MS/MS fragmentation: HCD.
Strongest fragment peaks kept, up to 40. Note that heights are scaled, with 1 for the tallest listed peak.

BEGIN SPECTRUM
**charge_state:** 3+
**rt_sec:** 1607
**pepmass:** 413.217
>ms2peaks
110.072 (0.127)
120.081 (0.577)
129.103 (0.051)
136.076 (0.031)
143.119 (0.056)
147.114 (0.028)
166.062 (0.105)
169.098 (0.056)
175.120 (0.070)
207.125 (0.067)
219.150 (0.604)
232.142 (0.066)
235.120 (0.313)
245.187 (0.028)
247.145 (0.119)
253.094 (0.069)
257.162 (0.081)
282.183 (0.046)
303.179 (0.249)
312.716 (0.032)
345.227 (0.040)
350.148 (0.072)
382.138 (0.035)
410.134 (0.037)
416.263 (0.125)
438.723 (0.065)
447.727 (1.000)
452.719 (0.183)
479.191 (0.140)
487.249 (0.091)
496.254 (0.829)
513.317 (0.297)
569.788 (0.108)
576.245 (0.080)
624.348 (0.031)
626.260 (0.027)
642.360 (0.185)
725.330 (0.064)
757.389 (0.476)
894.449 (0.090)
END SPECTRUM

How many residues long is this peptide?
Number of residues: 11.

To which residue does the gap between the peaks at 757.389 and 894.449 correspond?
A gap of 137.060 fits histidine (H), residue mass 137.059.

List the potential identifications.
VFPHDEPLAGR
ID confidence: firm, 99%
Runners-up: nothing close

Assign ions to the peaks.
{"immonium H": 110.07, "immonium F": 120.08, "y1": 175.12, "int. PH-28": 207.13, "a2": 219.15, "y2": 232.14, "int. PH": 235.12, "b2": 247.15, "int. HD": 253.09, "y5^2": 257.16, "int. PLA": 282.18, "y3": 303.18, "int. PHD": 350.15, "int. HDE": 382.14, "y4": 416.26, "y8-18^2": 438.72, "y8^2": 447.73, "int. PHDE": 479.19, "y9-18^2": 487.25, "y9^2": 496.25, "y5": 513.32, "y10^2": 569.79, "int. PHDEP": 576.25, "y6-18": 624.35, "y6": 642.36, "b6": 725.33, "y7": 757.39, "y8": 894.45}